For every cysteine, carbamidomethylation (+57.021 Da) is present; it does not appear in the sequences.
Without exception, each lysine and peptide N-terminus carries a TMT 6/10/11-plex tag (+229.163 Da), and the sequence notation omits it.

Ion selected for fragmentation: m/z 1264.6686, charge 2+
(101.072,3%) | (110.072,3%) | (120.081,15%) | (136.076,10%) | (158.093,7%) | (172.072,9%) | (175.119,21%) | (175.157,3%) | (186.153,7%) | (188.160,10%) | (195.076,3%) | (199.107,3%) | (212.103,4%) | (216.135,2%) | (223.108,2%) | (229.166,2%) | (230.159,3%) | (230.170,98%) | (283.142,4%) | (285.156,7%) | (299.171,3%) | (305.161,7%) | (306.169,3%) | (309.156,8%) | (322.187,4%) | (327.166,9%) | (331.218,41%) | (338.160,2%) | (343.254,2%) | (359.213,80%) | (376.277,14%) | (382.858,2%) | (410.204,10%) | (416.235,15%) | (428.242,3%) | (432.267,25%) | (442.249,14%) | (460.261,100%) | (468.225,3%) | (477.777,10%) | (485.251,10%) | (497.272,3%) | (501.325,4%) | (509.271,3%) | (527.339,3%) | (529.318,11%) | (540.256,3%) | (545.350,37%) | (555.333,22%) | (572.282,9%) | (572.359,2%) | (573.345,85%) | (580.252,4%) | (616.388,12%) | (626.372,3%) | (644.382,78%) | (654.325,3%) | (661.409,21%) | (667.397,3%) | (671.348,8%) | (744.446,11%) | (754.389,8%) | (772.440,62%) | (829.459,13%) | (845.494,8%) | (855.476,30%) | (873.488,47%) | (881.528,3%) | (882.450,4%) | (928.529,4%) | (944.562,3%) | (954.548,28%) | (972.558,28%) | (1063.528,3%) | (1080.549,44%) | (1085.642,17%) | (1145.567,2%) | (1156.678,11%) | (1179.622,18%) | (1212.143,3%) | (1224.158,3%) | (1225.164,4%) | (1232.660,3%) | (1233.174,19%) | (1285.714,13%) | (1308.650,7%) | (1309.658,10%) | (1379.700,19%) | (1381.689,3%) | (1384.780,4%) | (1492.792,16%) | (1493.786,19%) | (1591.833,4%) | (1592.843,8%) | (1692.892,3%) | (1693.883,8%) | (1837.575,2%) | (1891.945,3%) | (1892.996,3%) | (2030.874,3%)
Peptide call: ETLAQTVLAEVPTQM(+15.99)VSYFR (very strong, 99%)
Modifications: oxidation on M15; Theoretical neutral mass: 2527.3195 Da; Intensity explained: 77%; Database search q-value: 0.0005; Protein's organism: Mus musculus; Neutral mass: 2527.323 Da; Order not fixed by the main ion series: P12-M15
Peak annotations: 101.072 Q immonium, 120.081 F immonium, 136.076 Y immonium, 158.093 y1-NH3, 175.119 y1, 199.107 internal-PT, 230.170 tag ion, 305.161 y2-NH3, 309.156 internal-PTQ-H2O, 322.187 y2, 327.166 internal-PTQ, 331.218 a1, 359.213 b1, 432.267 a2, 442.249 b2-H2O, 460.261 b2, 468.225 y3-NH3, 485.251 y3, 545.350 a3, 555.333 b3-H2O, 572.282 y4, 573.345 b3, 616.388 a4, 626.372 b4-H2O, 644.382 b4, 654.325 y5-NH3, 671.348 y5, 744.446 a5, 754.389 y6-CH4SO, 772.440 b5, 845.494 a6, 855.476 b6-H2O, 873.488 b6, 882.450 y7-CH4SO, 944.562 a7, 954.548 b7-H2O, 972.558 b7, 1080.549 y9-CH4SO, 1085.642 b8, 1156.678 b9, 1179.622 y10-CH4SO, 1232.660 precursor-CH4SO(2+), 1285.714 b10, 1379.700 y12-CH4SO, 1384.780 b11, 1692.892 y15-CH4SO

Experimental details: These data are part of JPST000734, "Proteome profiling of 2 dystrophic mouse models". organism=Mus musculus. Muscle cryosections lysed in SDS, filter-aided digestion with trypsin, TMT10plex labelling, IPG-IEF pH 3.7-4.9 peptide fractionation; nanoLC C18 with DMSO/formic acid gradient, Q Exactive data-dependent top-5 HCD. The sample: strain: C57BL/6 background; material: tibialis anterior muscle; health: mixed: healthy and Duchenne muscular dystrophy models; multiplexed genotypes: wild type, mdx, mdx52 (3 mice each); fraction: IEF fraction 45. The enzyme used for digestion was trypsin. Spectra were acquired by HCD fragmentation; the instrument was Q Exactive.